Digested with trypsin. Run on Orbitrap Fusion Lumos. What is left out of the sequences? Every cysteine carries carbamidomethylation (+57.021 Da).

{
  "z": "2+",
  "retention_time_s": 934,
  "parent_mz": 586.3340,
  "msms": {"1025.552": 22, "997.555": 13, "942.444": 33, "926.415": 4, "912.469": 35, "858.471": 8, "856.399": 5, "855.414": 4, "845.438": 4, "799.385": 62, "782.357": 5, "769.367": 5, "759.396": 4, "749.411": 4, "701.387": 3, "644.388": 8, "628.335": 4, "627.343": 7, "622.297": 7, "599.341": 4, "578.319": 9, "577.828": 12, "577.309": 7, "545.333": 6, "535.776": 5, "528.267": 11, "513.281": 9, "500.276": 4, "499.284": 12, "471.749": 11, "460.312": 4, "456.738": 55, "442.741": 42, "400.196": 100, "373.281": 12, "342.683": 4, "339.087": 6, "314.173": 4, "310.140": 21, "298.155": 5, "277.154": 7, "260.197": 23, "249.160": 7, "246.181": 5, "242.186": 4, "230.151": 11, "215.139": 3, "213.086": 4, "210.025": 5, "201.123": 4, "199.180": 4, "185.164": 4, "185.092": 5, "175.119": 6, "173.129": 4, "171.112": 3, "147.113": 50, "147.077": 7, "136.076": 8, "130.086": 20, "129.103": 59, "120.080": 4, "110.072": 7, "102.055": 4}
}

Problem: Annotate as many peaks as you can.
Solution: 147.113 (y1 +K), 260.197 (y2 +I), 373.281 (y3 +I), 545.333 (y5 +GD), 528.267 (b4), 314.173 (b5^2 +V), 342.683 (b6^2 +G), 799.385 (b7 +D), 400.196 (b7^2), 912.469 (b8 +I), 456.738 (b8^2), 1025.552 (b9 +I), 513.281 (b9^2), 129.103 (y1-H2O), 130.086 (y1-NH3), 242.186 (y2-H2O), 997.555 (y9-H2O), 782.357 (b7-NH3), 500.276 (a4), 110.072 (immonium H), 136.076 (immonium Y)

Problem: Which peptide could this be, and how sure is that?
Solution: RYAHVGDIIK (99%)

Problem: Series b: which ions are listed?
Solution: b4, b5, b6, b7, b8 and b9.

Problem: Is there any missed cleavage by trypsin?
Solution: Uncut after R1; total 1.

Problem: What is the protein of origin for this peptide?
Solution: Large ribosomal subunit protein uL14 (rplN, Q9KNZ4), residues 31 to 40.

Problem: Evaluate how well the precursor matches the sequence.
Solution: The computed m/z is 586.3327; the error is therefore +2.1 ppm.